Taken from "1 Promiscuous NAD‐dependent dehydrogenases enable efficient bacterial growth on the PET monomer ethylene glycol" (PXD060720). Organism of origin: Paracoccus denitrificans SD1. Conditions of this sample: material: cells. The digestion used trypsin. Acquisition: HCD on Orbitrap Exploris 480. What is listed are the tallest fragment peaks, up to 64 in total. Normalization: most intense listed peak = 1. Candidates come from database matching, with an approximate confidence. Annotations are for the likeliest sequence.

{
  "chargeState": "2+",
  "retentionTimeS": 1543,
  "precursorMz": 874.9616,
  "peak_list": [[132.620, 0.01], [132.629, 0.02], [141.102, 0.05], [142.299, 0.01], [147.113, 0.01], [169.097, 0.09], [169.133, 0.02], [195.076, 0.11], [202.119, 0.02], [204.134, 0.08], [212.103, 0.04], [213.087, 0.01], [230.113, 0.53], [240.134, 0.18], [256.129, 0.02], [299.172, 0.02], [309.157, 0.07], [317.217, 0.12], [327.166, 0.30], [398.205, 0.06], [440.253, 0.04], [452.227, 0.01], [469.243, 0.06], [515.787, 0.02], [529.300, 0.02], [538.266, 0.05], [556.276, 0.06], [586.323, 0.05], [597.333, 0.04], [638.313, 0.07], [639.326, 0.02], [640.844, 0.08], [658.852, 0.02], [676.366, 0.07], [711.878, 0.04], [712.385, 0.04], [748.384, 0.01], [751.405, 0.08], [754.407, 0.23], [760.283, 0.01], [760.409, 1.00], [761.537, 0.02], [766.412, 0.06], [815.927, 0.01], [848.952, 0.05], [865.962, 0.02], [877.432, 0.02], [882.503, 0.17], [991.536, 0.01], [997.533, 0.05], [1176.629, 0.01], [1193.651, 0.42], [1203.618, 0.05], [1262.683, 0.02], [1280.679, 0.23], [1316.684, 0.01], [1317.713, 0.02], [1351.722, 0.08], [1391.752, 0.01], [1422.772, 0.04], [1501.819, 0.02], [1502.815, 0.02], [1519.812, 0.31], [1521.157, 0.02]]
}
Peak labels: y16++ = 760.409, b2 = 230.113, y12 = 1193.651, y16 = 1519.812, b3 = 327.166, y13 = 1280.679, y8 = 754.407, internal PAA = 240.134, y9 = 882.503, y3 = 317.217, internal PA = 169.097, y16-H2O++ = 751.405, y14 = 1351.722, y13++ = 640.844, y2 = 204.134, b3-H2O = 309.157, y14++ = 676.366, b5 = 469.243, b6 = 556.276, b4 = 398.205, b13-NH3 = 1203.618, y6 = 586.323, y10 = 997.533, internal PA-CO = 141.102, b6-H2O = 538.266, y12++ = 597.333, y15 = 1422.772, y15++ 13C = 712.385, b2-H2O = 212.103, internal PVDK = 440.253, y15++ = 711.878, a3 = 299.172, a2 = 202.119, y5 = 529.300, internal ASP = 256.129, y13-H2O = 1262.683, y16-H2O 13C = 1502.815, prec-H2O++ = 865.962, y16-H2O = 1501.819, b2-NH3 = 213.087, y12-NH3 = 1176.629, y17-NH3++ = 815.927, y1 = 147.113
Best candidate: TQPAASPVDKPAGPDLGK
P(correct): 99%
PTMs: none
Precursor mass error: -1.0 ppm
Protein match: Peptidase M23B (Pden_2729, A1B5L9)
Residues: 251-268
Protein's organism: Paracoccus denitrificans
Measured neutral mass: 1747.909 Da
Order not shown by the fragments: T1-Q2, P7-V8, P11-A12, P14-D15